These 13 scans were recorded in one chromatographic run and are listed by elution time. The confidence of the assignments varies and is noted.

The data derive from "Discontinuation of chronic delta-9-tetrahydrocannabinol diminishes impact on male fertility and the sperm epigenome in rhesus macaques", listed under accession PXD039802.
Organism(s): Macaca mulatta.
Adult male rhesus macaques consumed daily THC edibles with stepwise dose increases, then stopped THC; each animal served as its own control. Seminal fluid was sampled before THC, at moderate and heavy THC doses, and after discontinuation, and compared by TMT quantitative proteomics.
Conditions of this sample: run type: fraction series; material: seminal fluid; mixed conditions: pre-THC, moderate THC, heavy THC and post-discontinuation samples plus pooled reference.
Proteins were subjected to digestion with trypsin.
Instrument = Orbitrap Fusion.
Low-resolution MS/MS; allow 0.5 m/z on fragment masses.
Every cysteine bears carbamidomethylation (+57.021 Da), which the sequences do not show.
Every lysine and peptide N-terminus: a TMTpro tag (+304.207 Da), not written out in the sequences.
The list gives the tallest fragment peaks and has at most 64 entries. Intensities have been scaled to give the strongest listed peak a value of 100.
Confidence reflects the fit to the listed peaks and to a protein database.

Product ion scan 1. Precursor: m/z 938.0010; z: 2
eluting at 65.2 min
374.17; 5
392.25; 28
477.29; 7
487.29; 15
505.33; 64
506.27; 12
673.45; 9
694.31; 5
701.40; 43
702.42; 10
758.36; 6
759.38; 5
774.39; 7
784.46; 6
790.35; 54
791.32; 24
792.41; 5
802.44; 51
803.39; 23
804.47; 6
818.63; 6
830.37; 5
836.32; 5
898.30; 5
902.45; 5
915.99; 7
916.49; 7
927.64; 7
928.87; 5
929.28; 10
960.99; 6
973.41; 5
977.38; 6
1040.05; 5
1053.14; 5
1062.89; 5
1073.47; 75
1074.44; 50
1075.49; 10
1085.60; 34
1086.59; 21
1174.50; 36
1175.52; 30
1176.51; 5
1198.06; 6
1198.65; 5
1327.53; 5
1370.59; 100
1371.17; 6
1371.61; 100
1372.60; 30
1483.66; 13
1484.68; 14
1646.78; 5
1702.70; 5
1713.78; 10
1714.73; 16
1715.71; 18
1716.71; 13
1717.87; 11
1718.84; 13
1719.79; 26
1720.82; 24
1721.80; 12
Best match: SLPVTPGEPASISCR 75%
Fragment matches: [(392.25, "b1"), (477.29, "a2"), (487.29, "b2-H2O"), (505.33, "b2"), (506.27, "b2 iso1"), (673.45, "a4"), (701.40, "b4"), (702.42, "b4 iso1"), (774.39, "a5"), (784.46, "b5-H2O"), (790.35, "y7"), (791.32, "y7 iso1"), (802.44, "b5"), (803.39, "b5 iso1"), (902.45, "y8-NH3"), (929.28, "prec-H2O^2+"), (1073.47, "y10"), (1074.44, "y10 iso1"), (1085.60, "b8"), (1086.59, "b8 iso1"), (1174.50, "y11"), (1175.52, "y11 iso1"), (1370.59, "y13"), (1483.66, "y14"), (1484.68, "y14 iso1")]

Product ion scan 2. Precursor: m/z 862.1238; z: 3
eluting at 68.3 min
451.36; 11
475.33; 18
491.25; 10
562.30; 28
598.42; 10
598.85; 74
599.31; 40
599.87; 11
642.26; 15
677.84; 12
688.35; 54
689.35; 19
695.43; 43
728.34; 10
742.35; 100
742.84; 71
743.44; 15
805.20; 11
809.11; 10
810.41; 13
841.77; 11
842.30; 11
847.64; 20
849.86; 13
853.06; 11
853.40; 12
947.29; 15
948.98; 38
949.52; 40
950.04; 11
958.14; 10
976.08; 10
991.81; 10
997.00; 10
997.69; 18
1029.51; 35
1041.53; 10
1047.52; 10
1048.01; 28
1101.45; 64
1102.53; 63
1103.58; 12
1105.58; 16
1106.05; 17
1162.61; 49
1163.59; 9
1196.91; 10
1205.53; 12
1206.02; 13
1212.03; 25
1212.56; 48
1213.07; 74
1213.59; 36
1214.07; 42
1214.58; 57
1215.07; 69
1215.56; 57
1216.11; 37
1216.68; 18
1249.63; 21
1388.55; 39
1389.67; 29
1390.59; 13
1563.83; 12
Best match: WTGKDSAEPNSDLAESIR 99%
Error: +2.7 ppm | Matched intensity: 30% | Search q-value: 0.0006 | Source protein: Superoxide dismutase [Cu-Zn] (SOD3, H9FYU6)
Fragment matches: [(491.25, "b1"), (598.85, "b5^2+"), (642.26, "b6^2+ or y12-H2O^2+"), (677.84, "b7^2+"), (688.35, "y6"), (689.35, "y6 iso1"), (742.35, "b8^2+"), (948.98, "b12^2+"), (1041.53, "b14^2+"), (1048.01, "y17^2+"), (1101.45, "y10"), (1106.05, "b15^2+"), (1206.02, "b17^2+"), (1388.55, "y13"), (1389.67, "y13 iso1")]

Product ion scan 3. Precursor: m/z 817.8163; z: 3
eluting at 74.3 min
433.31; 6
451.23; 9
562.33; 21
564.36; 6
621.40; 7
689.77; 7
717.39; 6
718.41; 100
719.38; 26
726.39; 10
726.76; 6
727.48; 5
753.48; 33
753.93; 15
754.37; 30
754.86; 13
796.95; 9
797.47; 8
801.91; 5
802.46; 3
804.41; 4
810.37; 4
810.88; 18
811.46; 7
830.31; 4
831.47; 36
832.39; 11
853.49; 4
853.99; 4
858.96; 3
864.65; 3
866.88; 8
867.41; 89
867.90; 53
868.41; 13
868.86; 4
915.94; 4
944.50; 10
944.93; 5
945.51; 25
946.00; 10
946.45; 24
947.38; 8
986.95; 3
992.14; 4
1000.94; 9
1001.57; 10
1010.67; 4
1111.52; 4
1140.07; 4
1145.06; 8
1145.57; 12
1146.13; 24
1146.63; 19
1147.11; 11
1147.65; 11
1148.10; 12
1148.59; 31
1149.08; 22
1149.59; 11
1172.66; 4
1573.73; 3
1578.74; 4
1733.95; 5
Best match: QEPGDN(deam)KEILPGLK 40%
Fragment matches: [(451.23, "y1"), (562.33, "b2"), (564.36, "y2"), (621.40, "y3"), (689.77, "b7^2+"), (718.41, "y4"), (719.38, "y4 iso1"), (753.48, "y8^2+"), (810.88, "b9^2+ or y9^2+"), (831.47, "y5 or b5"), (867.41, "b10^2+"), (915.94, "b11^2+"), (944.50, "y6 or b12^2+"), (945.51, "y12^2+"), (992.14, "b13-H2O^2+"), (1000.94, "b13^2+ or y13-H2O^2+"), (1733.95, "b10")]

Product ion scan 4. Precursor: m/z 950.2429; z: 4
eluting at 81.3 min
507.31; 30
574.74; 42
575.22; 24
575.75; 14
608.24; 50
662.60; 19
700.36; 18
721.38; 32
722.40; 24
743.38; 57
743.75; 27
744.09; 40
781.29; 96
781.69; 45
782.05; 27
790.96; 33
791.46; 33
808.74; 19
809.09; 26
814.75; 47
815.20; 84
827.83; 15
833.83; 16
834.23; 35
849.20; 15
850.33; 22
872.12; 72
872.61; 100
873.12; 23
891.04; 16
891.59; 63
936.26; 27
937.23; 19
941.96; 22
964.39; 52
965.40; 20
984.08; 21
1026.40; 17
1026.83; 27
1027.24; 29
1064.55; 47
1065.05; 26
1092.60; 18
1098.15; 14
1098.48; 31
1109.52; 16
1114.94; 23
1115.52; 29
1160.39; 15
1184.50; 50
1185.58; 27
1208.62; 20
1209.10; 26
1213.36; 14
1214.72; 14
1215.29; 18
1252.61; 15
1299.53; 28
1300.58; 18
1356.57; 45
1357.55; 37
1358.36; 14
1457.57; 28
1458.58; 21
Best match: RPSCDIDKPPPNIELTGN(deam)GYNELTGQFR 90%; RPSCDIDKPPPNIELTGNGYN(deam)ELTGQFR 5%
Error: +2.2 ppm | Matched intensity: 44%
Fragment matches, taking the likeliest candidate: [(507.31, "y4"), (574.74, "b7^2+"), (608.24, "y5"), (721.38, "y6"), (743.38, "b14^3+"), (781.29, "b15^3+"), (790.96, "b8^2+"), (814.75, "b16^3+"), (850.33, "y7 or y15^2+"), (872.12, "b18^3+"), (964.39, "y8"), (965.40, "y8 iso1"), (1064.55, "b23^3+"), (1098.15, "b24^3+"), (1109.52, "y20^2+ or y9-H2O"), (1184.50, "y10"), (1185.58, "y10 iso1"), (1299.53, "y11"), (1300.58, "y11 iso1"), (1356.57, "y12"), (1357.55, "y12 iso1"), (1457.57, "y13"), (1458.58, "y13 iso1")]

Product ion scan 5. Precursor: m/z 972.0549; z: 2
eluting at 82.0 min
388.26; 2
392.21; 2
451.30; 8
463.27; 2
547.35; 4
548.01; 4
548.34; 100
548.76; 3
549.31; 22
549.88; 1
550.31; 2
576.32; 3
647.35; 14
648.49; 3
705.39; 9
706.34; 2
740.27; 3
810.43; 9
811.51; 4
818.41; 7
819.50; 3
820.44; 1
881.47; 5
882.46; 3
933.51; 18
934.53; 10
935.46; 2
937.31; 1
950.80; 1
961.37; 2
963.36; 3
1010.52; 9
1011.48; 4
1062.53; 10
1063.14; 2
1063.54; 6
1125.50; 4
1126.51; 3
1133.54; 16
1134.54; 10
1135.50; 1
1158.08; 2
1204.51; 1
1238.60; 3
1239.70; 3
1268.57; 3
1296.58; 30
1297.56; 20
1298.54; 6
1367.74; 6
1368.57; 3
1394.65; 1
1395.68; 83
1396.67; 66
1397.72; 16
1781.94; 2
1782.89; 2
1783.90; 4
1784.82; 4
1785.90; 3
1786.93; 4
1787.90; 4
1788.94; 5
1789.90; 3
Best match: SALELDEAYVPK 99%
Error: +2.3 ppm | Matched intensity: 78% | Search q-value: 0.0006
Fragment matches: [(392.21, "b1"), (451.30, "y1"), (463.27, "b2"), (548.34, "y2 or a3"), (576.32, "b3"), (647.35, "y3"), (648.49, "y3 iso1"), (705.39, "b4"), (706.34, "b4 iso1"), (810.43, "y4"), (811.51, "y4 iso1"), (818.41, "b5"), (819.50, "b5 iso1"), (881.47, "y5"), (882.46, "y5 iso1"), (933.51, "b6"), (934.53, "b6 iso1"), (1010.52, "y6"), (1011.48, "y6 iso1"), (1062.53, "b7"), (1125.50, "y7"), (1126.51, "y7 iso1"), (1133.54, "b8"), (1134.54, "b8 iso1"), (1238.60, "y8"), (1239.70, "y8 iso1"), (1268.57, "a9"), (1296.58, "b9"), (1297.56, "b9 iso1"), (1395.68, "b10"), (1396.67, "b10 iso1")]

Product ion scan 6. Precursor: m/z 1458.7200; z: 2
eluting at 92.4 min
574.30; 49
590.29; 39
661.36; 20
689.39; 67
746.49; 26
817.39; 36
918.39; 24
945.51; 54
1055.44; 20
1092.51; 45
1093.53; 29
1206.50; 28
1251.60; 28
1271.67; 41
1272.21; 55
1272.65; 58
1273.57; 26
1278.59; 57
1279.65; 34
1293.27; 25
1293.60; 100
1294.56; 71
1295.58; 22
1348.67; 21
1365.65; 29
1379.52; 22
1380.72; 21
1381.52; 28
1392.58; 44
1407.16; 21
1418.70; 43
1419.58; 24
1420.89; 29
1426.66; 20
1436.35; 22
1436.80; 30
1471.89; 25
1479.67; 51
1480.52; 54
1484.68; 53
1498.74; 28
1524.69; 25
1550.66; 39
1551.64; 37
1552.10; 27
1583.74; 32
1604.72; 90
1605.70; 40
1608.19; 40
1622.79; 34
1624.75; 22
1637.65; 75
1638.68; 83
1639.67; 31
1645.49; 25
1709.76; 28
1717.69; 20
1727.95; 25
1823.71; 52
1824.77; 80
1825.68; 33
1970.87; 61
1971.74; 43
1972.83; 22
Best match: DGLVGAQFWSASVSCQTQDQTAVR isolated at M+1 99%
Matched intensity: 58% | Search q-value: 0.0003
Fragment matches: [(574.30, "y5"), (590.29, "b3"), (661.36, "a4"), (689.39, "b4 or y6"), (746.49, "b5"), (817.39, "y7"), (918.39, "y8"), (945.51, "b7"), (1092.51, "b8"), (1093.53, "b8 iso1"), (1206.50, "y10"), (1278.59, "b9"), (1279.65, "b9 iso1"), (1293.60, "y11"), (1294.56, "y11 iso1"), (1348.67, "b10-NH3"), (1365.65, "b10"), (1392.58, "y12"), (1418.70, "b11-H2O"), (1419.58, "b11-H2O iso1"), (1436.80, "b11"), (1479.67, "y13"), (1480.52, "y13 iso1"), (1550.66, "y14"), (1551.64, "y14 iso1"), (1622.79, "b13"), (1637.65, "y15"), (1638.68, "y15 iso1"), (1709.76, "b14"), (1823.71, "y16"), (1970.87, "y17"), (1971.74, "y17 iso1")]

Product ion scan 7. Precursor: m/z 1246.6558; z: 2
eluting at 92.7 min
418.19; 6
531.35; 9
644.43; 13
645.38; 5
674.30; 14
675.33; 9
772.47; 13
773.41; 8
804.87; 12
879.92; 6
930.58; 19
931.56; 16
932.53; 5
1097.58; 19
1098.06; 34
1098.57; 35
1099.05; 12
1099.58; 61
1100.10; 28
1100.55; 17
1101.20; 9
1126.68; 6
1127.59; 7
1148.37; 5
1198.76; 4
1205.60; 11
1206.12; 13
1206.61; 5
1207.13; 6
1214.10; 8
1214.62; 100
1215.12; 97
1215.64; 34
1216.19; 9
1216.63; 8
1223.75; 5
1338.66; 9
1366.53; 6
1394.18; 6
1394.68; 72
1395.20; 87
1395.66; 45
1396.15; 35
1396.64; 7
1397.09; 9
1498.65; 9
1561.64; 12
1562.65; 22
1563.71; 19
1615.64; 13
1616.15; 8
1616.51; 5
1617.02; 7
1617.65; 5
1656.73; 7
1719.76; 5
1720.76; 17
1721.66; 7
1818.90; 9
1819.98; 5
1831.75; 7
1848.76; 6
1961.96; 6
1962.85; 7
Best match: ILLQGTPVAQ(deam)M(ox)TEDAIDAER 40%; ILLQ(deam)GTPVAQM(ox)TEDAIDAER 10%
Fragment matches, taking the likeliest candidate: [(418.19, "b1"), (531.35, "b2"), (644.43, "b3"), (645.38, "b3 iso1"), (674.30, "y6"), (772.47, "b4"), (930.58, "b6"), (1126.68, "b8"), (1148.37, "y10-H2O"), (1366.53, "y12"), (1562.65, "y14"), (1563.71, "y14 iso1"), (1720.76, "y16"), (1721.66, "y16 iso1"), (1818.90, "b14"), (1819.98, "b14 iso1"), (1831.75, "y17-NH3"), (1848.76, "y17"), (1961.96, "y18"), (1962.85, "y18 iso1")]

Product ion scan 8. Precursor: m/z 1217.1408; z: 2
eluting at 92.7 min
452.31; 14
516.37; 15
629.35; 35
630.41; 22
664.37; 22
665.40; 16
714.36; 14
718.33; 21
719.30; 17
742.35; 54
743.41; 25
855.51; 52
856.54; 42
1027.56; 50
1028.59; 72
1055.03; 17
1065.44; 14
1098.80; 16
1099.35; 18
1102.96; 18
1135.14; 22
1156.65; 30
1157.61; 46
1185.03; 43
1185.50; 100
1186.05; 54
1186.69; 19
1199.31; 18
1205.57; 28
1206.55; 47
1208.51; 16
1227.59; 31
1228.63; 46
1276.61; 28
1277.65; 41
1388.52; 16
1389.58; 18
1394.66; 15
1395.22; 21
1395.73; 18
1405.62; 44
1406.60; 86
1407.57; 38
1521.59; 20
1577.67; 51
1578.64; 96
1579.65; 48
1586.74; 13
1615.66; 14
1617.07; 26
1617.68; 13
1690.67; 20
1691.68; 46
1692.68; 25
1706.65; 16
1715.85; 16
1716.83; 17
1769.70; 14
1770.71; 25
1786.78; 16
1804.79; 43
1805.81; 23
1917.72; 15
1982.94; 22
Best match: PGGLLLGDEAPN(deam)FEANTTVGR 55%
Fragment matches: [(516.37, "b3"), (629.35, "b4"), (714.36, "a5"), (718.33, "y7"), (742.35, "b5"), (743.41, "b5 iso1"), (855.51, "b6"), (1027.56, "b8"), (1156.65, "b9"), (1206.55, "y11"), (1227.59, "b10"), (1277.65, "y12"), (1388.52, "y13-H2O"), (1389.58, "y13-NH3"), (1406.60, "y13"), (1407.57, "y13 iso1"), (1521.59, "y14"), (1578.64, "y15"), (1579.65, "y15 iso1"), (1586.74, "b13"), (1691.68, "y16"), (1692.68, "y16 iso1"), (1715.85, "b14"), (1716.83, "b14 iso1"), (1786.78, "b15 or y17-H2O"), (1804.79, "y17"), (1805.81, "y17 iso1")]

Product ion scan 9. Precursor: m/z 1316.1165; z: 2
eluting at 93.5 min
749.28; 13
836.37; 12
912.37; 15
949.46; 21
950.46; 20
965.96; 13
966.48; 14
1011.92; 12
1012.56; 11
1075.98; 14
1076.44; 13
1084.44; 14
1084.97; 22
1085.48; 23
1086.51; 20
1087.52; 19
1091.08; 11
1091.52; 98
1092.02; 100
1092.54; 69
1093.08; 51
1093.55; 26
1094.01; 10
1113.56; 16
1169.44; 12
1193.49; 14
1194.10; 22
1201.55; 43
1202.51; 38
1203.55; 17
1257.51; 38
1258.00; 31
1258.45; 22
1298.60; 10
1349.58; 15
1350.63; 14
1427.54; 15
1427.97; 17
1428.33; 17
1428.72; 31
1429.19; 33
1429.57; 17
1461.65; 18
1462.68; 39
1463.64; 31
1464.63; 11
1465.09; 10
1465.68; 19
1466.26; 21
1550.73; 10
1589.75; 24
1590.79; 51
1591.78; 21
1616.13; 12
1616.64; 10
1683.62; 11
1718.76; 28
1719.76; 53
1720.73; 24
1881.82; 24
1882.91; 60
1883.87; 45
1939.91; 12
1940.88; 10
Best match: AACTQ(deam)LHDFLQEYGTQGCQV 50%; AACTQLHDFLQ(deam)EYGTQGCQV 5%
Fragment matches, taking the likeliest candidate: [(749.28, "y7"), (912.37, "y8"), (950.46, "b6"), (1084.97, "b16^2+"), (1087.52, "b7"), (1113.56, "b17^2+"), (1169.44, "y10"), (1193.49, "b18^2+"), (1257.51, "b19^2+"), (1349.58, "b9"), (1350.63, "b9 iso1"), (1429.57, "y12"), (1462.68, "b10"), (1463.64, "b10 iso1"), (1590.79, "b11"), (1591.78, "b11 iso1"), (1719.76, "b12"), (1720.73, "b12 iso1"), (1882.91, "b13"), (1883.87, "b13 iso1"), (1939.91, "b14"), (1940.88, "b14 iso1")]

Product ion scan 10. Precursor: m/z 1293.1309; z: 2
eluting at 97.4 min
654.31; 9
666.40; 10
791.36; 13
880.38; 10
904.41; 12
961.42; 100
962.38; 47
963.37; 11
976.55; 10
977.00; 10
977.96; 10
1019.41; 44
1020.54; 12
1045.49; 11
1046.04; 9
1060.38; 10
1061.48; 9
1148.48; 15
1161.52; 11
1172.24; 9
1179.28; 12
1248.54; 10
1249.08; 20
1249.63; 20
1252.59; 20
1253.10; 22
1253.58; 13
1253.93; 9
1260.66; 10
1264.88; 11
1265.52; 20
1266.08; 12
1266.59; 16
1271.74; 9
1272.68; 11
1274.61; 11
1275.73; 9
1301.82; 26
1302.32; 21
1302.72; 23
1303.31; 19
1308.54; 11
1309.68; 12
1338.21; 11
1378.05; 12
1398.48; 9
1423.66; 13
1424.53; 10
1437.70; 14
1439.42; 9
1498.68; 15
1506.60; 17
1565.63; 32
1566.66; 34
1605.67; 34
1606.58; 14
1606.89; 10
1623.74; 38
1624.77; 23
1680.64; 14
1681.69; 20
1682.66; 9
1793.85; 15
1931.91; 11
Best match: DSFHLDEQFTVPVEMMQAR isolated at M+1 99%
Matched intensity: 52% | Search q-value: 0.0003
Fragment matches: [(654.31, "b3"), (791.36, "b4"), (904.41, "b5"), (961.42, "y8"), (962.38, "y8 iso1"), (1019.41, "b6"), (1020.54, "b6 iso1"), (1060.38, "y9"), (1148.48, "b7"), (1161.52, "y10"), (1248.54, "a8"), (1308.54, "y11"), (1309.68, "y11 iso1"), (1423.66, "b9"), (1424.53, "b9 iso1"), (1506.60, "b10-H2O"), (1565.63, "y13"), (1566.66, "y13 iso1"), (1605.67, "b11-H2O"), (1606.58, "b11-H2O iso1"), (1623.74, "b11"), (1624.77, "b11 iso1"), (1680.64, "y14"), (1793.85, "y15"), (1931.91, "b14-NH3")]

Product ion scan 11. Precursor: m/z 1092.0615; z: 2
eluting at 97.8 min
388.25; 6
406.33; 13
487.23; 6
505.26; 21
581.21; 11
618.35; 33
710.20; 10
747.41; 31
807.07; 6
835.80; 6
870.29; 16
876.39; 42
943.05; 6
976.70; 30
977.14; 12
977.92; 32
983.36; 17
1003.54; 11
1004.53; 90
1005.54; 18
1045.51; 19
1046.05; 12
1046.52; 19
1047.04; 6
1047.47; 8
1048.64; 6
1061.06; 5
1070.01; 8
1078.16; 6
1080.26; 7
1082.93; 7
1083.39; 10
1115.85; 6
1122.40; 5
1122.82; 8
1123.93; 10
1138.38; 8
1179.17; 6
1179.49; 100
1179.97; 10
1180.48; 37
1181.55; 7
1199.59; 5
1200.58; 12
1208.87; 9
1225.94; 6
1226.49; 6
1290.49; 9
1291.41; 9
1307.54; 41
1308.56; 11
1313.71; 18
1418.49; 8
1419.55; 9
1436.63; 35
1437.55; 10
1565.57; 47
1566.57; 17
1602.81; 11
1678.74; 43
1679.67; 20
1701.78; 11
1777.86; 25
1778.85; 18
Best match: TVIEQ(deam)QPVLCEVFCR 95%; TVIEQQ(deam)PVLCEVFCR 5%
Error: -0.1 ppm | Matched intensity: 68% | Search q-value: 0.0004
Fragment matches, taking the likeliest candidate: [(406.33, "b1"), (487.23, "b2-H2O"), (505.26, "b2"), (581.21, "y4"), (618.35, "b3"), (710.20, "y5"), (747.41, "b4"), (870.29, "y6"), (876.39, "b5"), (983.36, "y7"), (1004.53, "b6"), (1005.54, "b6 iso1"), (1082.93, "prec-H2O^2+"), (1179.49, "y9"), (1200.58, "b8"), (1290.49, "y10-NH3"), (1307.54, "y10"), (1308.56, "y10 iso1"), (1313.71, "b9"), (1418.49, "y11-H2O"), (1419.55, "y11-NH3"), (1436.63, "y11"), (1437.55, "y11 iso1"), (1565.57, "y12"), (1566.57, "y12 iso1"), (1602.81, "b11"), (1678.74, "y13"), (1679.67, "y13 iso1"), (1701.78, "b12"), (1777.86, "y14"), (1778.85, "y14 iso1")]

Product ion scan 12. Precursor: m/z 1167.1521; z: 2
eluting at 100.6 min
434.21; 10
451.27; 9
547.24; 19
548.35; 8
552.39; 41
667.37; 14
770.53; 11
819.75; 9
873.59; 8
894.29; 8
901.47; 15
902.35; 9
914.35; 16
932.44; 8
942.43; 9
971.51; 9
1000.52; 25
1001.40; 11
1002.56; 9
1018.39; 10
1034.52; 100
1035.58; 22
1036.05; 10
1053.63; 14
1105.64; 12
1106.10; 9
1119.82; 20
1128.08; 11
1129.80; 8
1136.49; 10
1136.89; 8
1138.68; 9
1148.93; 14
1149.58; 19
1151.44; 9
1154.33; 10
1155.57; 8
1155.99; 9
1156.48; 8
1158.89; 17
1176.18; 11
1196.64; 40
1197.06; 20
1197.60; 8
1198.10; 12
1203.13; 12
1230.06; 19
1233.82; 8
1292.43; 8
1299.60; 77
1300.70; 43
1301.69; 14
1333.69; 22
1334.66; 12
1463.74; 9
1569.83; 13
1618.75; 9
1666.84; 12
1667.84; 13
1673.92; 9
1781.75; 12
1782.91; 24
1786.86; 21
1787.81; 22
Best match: EIPAWVALDPAAQN(deam)TK 98%
Error: -1.2 ppm | Matched intensity: 55% | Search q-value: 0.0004 | Source protein: Zinc-alpha-2-glycoprotein (AZGP1, F6YWS9)
Fragment matches: [(434.21, "b1"), (451.27, "y1"), (547.24, "b2"), (548.35, "b2 iso1"), (552.39, "y2"), (667.37, "y3"), (873.59, "a5"), (901.47, "b5"), (902.35, "b5 iso1"), (1000.52, "b6"), (1001.40, "b6 iso1"), (1034.52, "y7"), (1035.58, "y7 iso1"), (1053.63, "b7-H2O"), (1149.58, "y8"), (1299.60, "b9"), (1300.70, "b9 iso1"), (1333.69, "y10"), (1334.66, "y10 iso1"), (1618.75, "y12"), (1666.84, "b13"), (1667.84, "b13 iso1"), (1781.75, "b14"), (1786.86, "y14"), (1787.81, "y14 iso1")]

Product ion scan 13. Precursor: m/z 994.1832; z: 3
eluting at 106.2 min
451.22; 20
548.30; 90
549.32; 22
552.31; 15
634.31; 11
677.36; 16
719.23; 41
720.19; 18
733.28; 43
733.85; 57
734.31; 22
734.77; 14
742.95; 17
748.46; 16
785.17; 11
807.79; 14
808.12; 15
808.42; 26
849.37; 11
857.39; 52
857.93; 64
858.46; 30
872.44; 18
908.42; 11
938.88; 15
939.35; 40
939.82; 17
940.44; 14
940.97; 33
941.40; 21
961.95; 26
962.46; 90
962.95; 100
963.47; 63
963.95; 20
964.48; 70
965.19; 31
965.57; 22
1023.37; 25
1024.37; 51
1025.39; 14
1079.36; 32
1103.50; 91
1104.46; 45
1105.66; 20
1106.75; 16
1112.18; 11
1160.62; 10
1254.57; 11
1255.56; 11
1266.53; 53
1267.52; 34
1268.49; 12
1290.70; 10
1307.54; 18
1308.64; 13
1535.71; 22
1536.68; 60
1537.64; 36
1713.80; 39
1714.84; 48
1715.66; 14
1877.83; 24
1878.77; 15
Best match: DPN(deam)TYFIVGTAMVYPEEAEPK 45%; DPNTYFIVGTAMVYPEEAEPK isolated at M+1 35%
Fragment matches, taking the likeliest candidate: [(451.22, "y1"), (548.30, "y2"), (549.32, "y2 iso1"), (552.31, "y7^2+"), (634.31, "y8^2+"), (677.36, "y3"), (733.28, "b4"), (733.85, "b11-H2O^2+"), (742.95, "b11^2+"), (748.46, "y4"), (808.42, "b12^2+"), (849.37, "b13-H2O^2+ or b13-NH3^2+"), (857.93, "b13^2+"), (939.35, "b14^2+"), (1103.50, "y7"), (1104.46, "y7 iso1"), (1266.53, "y8"), (1267.52, "y8 iso1"), (1714.84, "b13"), (1715.66, "b13 iso1"), (1877.83, "b14"), (1878.77, "b14 iso1")]